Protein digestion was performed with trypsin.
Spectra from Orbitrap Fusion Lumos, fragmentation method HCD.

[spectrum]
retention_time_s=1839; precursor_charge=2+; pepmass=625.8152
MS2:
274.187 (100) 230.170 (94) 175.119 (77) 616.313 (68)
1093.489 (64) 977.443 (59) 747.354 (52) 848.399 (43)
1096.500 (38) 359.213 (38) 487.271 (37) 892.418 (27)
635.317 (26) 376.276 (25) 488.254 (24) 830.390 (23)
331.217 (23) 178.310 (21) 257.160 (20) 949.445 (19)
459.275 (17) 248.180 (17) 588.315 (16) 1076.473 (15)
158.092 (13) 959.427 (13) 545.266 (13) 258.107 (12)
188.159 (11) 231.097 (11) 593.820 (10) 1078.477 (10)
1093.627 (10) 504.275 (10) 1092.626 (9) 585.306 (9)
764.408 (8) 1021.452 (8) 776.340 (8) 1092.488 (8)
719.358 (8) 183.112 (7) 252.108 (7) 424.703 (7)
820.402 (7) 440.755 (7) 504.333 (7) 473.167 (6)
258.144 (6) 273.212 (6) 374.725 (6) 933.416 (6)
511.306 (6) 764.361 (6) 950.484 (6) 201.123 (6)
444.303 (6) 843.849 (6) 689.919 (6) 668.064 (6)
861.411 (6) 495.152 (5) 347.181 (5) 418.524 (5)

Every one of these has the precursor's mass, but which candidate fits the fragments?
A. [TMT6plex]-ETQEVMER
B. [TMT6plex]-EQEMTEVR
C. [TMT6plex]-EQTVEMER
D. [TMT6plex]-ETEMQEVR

The answer is B, [TMT6plex]-EQEMTEVR.

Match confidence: 99%
Ion assignments:
| m/z | ion |
|---|---|
| 158.092 | y1-NH3 |
| 175.119 | y1 |
| 230.170 | cleaved tag |
| 231.097 | internal TE |
| 257.160 | y2-NH3 |
| 258.107 | internal QE |
| 274.187 | y2 |
| 331.217 | a1 |
| 359.213 | b1 |
| 459.275 | a2 |
| 487.271 | b2 |
| 504.275 | y4 |
| 588.315 | a3 |
| 616.313 | b3 |
| 635.317 | y5 |
| 719.358 | a4 |
| 747.354 | b4 |
| 764.361 | y6 |
| 820.402 | a5 |
| 830.390 | b5-H2O |
| 848.399 | b5 |
| 892.418 | y7 |
| 949.445 | a6 |
| 959.427 | b6-H2O |
| 977.443 | b6 |